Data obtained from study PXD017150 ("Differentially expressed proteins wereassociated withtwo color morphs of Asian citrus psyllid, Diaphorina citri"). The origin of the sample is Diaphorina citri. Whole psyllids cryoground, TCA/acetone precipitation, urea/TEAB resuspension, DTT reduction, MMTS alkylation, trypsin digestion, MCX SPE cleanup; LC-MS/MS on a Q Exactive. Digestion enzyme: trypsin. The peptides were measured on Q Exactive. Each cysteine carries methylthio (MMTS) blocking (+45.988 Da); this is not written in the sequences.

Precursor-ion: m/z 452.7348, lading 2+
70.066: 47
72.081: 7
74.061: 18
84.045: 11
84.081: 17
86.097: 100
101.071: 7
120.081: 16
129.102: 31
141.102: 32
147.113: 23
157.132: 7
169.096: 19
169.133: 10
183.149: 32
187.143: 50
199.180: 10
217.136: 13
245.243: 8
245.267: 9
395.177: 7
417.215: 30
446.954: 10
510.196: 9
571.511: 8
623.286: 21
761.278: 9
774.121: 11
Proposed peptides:
1) APIIDCVK, probability 99%
PTMs: only the fixed ones
Elemental formula: C39H69N9O11S2
Mass error: -0.8 ppm
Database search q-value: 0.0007
Precursor neutral mass: 903.455 Da
Peak assignments:
| m/z | ion |
|---|---|
| 147.113 | y1 |
| 395.177 | y3 |
| 623.286 | y5 |
| 417.215 | y7^2+ |
| 169.096 | b2 |
| 129.102 | y1-H2O |
| 141.102 | a2 |
| 70.066 | P immonium |
| 72.081 | V immonium |
| 84.081 | K-NH3 immonium |
| 86.097 | L/I immonium |